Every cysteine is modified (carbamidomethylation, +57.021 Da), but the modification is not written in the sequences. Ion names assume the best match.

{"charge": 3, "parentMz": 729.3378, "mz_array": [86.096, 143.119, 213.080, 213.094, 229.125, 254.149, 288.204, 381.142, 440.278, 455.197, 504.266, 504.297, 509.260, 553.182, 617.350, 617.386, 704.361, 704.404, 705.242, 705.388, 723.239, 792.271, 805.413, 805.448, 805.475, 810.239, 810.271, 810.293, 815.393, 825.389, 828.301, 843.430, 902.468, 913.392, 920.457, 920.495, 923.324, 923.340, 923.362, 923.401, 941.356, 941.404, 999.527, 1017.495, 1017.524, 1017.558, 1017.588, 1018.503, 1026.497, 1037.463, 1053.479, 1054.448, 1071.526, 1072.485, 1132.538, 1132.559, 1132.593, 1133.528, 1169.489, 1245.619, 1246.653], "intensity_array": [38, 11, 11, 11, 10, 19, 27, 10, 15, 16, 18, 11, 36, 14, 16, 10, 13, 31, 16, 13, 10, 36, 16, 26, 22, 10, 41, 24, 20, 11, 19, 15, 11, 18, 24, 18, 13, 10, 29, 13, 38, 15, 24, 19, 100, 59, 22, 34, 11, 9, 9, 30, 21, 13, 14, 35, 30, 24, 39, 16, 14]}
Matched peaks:
y10: 1017.524
b11: 1169.489
imm(L/I): 86.096
y10^2: 509.260
b10: 1054.448
y10-H2O: 999.527
b18^2: 913.392
y11: 1132.538
Sequence: AQGHGLCGICDGDAANDLTLK, probability 0.60
Precursor neutral mass: 2184.992 Da

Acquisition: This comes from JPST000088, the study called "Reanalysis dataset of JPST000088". Source organism: Homo sapiens. Proteins were subjected to digestion with trypsin. Instrument: TripleTOF 5600.